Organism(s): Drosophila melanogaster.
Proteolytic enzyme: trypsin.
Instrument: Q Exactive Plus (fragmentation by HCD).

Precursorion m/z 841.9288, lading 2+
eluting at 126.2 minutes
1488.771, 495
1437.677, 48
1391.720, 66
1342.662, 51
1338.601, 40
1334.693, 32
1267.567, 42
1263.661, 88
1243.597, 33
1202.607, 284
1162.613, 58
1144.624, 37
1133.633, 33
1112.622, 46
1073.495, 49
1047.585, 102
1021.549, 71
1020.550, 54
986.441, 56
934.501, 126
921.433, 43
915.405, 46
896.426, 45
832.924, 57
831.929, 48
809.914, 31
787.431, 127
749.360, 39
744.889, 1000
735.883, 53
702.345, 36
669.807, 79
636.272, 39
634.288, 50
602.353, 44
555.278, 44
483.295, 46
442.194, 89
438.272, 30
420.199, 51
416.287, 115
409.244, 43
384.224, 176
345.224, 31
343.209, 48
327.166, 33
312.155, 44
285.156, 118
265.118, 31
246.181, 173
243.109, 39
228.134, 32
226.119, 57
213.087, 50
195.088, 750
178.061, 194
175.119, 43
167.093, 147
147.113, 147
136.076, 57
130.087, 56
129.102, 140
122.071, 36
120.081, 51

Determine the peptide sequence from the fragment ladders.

Precursor neutral mass is 1681.843 Da (m/z 841.9288, charge state 2+).

y ladder, read from the C-terminal end, beginning with water plus a proton (19.018):
y1 147.113: +128.095 = K
y2 246.181: +99.068 = V
y4 416.287: +170.106 = possibly A + V, or G + L/I (order not shown)
y ion 602.353: +186.066 = possibly W, or A + D, or E + G (order not shown)
y ion 787.431: +185.078 = possibly A + N, or G + Q (order not shown)
y ion 934.501: +147.070 = F
y ion 1047.585: +113.084 = L/I
y ion 1162.613: +115.028 = D
y ion 1263.661: +101.048 = T
y ion 1334.693: +71.032 = A
y ion 1391.720: +57.027 = G
y ion 1488.771: +97.051 = P
Last y ion to whole peptide (MH+): 194.08 = possibly G + H (order not shown)

b ladder, starting at 1.007 for a proton, read from the N-terminus:
b2 195.088: +194.081 = possibly G + H (order not shown)
b ion 420.199: +225.111 = possibly P + Q (order not shown)
b ion 636.272: +216.073 = possibly D + T, or E + S (order not shown)
b ion 749.360: +113.088 = L/I
b ion 896.426: +147.066 = F
b ion 1267.567: +371.141 = residues left unassigned
b ion 1338.601: +71.034 = A
b ion 1437.677: +99.076 = V
Gap between the last b ion and the whole peptide (MH+, less water): 227.16 = possibly K + V (order not shown)

Combined: <gap 194.081>PGATDLF<gap 185.078><gap 186.066>AVVK. These steps give only the mass of each gap. L = Leu or Ile.

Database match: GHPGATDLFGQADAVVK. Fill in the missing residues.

- GH: calculated 194.080, observed 194.081
- GQ: calculated 185.080, observed 185.078
- AD: calculated 186.064, observed 186.066
Total: 1681.842 Da calculated, 1681.843 Da from the precursor.

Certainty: confident
Assignments: 744.89 y15²⁺; 195.09 b2; 1488.77 y15; 246.18 y2; 167.09 a2; 147.11 y1; 129.10 y1-H2O; 787.43 y8; 934.50 y9; 416.29 y4; 1047.59 y10; 442.19 internal PGATD; 1263.66 y12; 669.81 b14²⁺; 1391.72 y14; 1162.61 y11; 226.12 internal PGA; 832.92 prec-H2O²⁺; 130.09 y1-NH3; 735.88 y15-H2O²⁺; 420.20 b5; 120.08 imm(F); 634.29 b13²⁺; 1437.68 b15; 896.43 b9; 602.35 y6; 555.28 internal PGATDL; 1267.57 b13; 1338.60 b14; 636.27 b7; 749.36 b8; 327.17 internal PGAT; 1334.69 y13